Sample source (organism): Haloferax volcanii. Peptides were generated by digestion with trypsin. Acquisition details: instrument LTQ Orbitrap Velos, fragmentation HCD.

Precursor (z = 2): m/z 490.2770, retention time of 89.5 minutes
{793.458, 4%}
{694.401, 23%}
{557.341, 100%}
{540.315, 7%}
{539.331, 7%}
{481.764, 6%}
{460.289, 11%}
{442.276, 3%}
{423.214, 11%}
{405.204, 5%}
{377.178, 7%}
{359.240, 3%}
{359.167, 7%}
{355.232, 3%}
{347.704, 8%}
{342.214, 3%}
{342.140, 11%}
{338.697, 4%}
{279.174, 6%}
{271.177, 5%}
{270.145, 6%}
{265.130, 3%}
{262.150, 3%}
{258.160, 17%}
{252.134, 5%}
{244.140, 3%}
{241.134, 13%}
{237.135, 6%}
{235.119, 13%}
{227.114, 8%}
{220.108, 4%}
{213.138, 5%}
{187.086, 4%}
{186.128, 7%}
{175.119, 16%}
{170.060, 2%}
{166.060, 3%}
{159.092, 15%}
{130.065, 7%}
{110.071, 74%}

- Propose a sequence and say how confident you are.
  WVHPTAIR [secure, 99%]

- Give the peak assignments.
  557.34 y5, 110.07 imm(H), 694.40 y6, 258.16 a2, 175.12 y1, 159.09 imm(W), 235.12 internal HP, 423.21 b3, 460.29 y4, 347.70 y6 2+, 539.33 y5-H2O, 540.32 y5-NH3, 279.17 y5 2+, 237.14 internal VH, 270.15 internal PTA, 481.76 prec-NH3 2+, 271.18 y2-NH3, 252.13 internal PTA-H2O, 405.20 b3-H2O, 338.70 y6-H2O 2+, 359.24 y3, 442.28 y4-H2O, 342.21 y3-NH3

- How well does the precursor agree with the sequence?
  The m/z should be 490.2772 in theory, so the error is -0.5 ppm.

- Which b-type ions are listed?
  b3.

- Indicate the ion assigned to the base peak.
  It is y5 at m/z 557.341: the last 5 residues (PTAIR), charge 1+.